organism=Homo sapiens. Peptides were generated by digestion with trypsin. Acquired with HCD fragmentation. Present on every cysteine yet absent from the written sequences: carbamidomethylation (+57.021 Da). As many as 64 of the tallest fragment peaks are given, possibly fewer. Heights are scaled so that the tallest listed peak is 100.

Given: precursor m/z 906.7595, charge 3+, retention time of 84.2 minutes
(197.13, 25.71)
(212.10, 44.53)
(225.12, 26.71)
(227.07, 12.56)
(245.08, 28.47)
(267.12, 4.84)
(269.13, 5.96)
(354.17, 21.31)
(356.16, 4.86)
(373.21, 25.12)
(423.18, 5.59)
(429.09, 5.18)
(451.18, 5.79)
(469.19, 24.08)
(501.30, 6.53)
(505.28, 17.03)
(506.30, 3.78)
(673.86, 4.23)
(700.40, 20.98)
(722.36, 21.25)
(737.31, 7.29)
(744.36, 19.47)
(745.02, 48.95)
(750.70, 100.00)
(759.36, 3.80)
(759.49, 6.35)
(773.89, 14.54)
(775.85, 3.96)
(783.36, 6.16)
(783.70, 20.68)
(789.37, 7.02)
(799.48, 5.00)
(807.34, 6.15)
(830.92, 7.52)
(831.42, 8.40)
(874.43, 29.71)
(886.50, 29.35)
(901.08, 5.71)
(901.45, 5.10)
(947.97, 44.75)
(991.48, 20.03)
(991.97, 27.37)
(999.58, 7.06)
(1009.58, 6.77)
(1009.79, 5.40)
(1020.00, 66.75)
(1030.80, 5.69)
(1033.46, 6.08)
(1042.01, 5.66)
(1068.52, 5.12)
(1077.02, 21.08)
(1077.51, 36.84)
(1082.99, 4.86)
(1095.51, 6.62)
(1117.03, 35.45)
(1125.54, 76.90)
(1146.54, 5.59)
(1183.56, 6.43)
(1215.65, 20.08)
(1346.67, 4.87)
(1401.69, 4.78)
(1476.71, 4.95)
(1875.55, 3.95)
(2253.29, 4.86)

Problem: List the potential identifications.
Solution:
* [Gln->pyro-Glu]-QLEDPNGSFSNAEMSELSVAQKPEK, 99%

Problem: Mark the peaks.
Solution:
ion	m/z
a2	197.13
int(PN)	212.10
b2	225.12
int(ED-H2O)	227.07
int(ED)	245.08
int(PNG)	269.13
b3	354.17
int(PNGS)	356.16
y3	373.21
b4-H2O	451.18
b4	469.19
y4	501.30
y12²⁺	673.86
y6	700.40
b7	737.31
y14²⁺	773.89
y15²⁺	830.92
y15²⁺ isotope	831.42
y16²⁺	874.43
y8	886.50
p-NH3³⁺	901.08
y17²⁺	947.97
y18²⁺	991.48
y9	999.58
y19²⁺	1020.00
y20-NH3²⁺	1068.52
y20²⁺	1077.02
y20²⁺ isotope	1077.51
y21-NH3²⁺	1117.03
y21²⁺	1125.54
y11	1215.65

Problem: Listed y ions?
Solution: y3, y4, y6, y8, y9, y11, y12, y14, y15, y16, y17, y18, y19, y20 and y21.

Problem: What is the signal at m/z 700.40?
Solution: m/z 700.40 is y6: the last 6 residues (AQKPEK), charge 1+.

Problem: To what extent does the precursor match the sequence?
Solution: The theoretical value, m/z 906.7570, yields a relative error of +2.8 ppm.

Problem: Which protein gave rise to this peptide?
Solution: Zinc finger CCCH domain-containing protein 14 (ZC3H14, Q6PJT7), residues 572 to 596.